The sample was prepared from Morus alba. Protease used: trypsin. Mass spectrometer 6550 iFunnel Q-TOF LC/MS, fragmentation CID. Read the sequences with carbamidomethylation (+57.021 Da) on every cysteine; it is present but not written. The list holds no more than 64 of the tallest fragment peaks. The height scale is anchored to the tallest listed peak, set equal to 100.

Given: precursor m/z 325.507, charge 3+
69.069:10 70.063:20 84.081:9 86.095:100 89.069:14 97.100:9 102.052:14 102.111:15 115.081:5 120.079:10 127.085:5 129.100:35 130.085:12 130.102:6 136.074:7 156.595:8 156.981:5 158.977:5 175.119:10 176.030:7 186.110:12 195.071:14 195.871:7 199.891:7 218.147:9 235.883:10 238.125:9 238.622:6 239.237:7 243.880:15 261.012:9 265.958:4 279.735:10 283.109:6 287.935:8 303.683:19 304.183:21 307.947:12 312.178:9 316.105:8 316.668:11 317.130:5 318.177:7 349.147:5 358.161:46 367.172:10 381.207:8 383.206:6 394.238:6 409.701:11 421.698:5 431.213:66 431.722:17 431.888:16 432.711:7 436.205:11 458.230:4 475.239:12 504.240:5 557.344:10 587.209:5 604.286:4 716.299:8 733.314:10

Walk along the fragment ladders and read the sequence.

With m/z 325.507 and charge 3+, the precursor has a neutral mass of 973.499 Da.

y series read C-terminus first; origin at water plus a proton (19.018):
y1 175.119: +156.101 = R
y2 312.178: +137.059 = H
y3 475.239: +163.061 = Y
y4 604.286: +129.047 = E
y5 733.314: +129.028 = E
Between the last y ion and the whole peptide (MH+): 241.19 = a gap (could be K + L/I, in either order)

Sequence with mass gaps: <241.19>EEYHR.

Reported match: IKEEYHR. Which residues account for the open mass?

241.19 = IK (calculated 241.179)
Total: 973.498 Da calculated, 973.499 Da from the precursor.

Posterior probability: 98%
Ion assignments: 84.081 is immonium K-17, 86.095 is immonium L/I, 136.074 is immonium Y, 156.595 is y2(2+), 175.119 is y1, 238.125 is y3(2+), 312.178 is y2, 358.161 is y5-18(2+), 367.172 is y5(2+), 431.213 is y6(2+), 475.239 is y3, 604.286 is y4, 716.299 is y5-17, 733.314 is y5